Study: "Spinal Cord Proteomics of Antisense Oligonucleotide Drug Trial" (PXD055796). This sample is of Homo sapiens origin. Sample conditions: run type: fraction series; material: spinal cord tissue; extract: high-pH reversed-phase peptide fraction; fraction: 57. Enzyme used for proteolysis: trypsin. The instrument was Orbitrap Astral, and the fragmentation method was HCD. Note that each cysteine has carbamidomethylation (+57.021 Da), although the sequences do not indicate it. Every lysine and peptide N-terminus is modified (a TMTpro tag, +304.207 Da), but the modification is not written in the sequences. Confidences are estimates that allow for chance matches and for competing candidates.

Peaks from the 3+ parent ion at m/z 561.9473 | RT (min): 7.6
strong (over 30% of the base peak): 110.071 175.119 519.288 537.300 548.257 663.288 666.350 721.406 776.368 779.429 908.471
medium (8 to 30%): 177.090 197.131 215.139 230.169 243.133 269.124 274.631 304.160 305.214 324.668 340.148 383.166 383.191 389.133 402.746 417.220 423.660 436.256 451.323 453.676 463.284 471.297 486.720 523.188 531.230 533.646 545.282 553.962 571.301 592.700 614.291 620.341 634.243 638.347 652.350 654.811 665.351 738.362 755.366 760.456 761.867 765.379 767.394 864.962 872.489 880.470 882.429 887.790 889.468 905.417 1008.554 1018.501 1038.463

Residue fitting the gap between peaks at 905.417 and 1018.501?
A difference of 113.084 is observed; it matches leucine or isoleucine (L/I), residue mass 113.084.

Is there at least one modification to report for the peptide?
No, none.

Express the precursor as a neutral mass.
From (m/z − 1.00728) × 3 we get 1682.820 Da.

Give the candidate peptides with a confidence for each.
MTELEIDMNQR
Confidence: high, 99%
Not ruled out: -

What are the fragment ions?
y1 +R: 175.119
y3 +NQ: 417.220
y4 +M: 548.257
y4^2+: 274.631
y5 +D: 663.288
y6 +I: 776.368
y7 +E: 905.417
y8 +L: 1018.501
b1 +M: 436.256
b2 +T: 537.300
b3 +E: 666.350
b4 +L: 779.429
b5 +E: 908.471
y4-NH3: 531.230
b2-H2O: 519.288
a3: 638.347
internal-EL-CO: 215.139
internal-EL: 243.133
intact tag: 305.214

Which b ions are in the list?
b1, b2, b3, b4 and b5.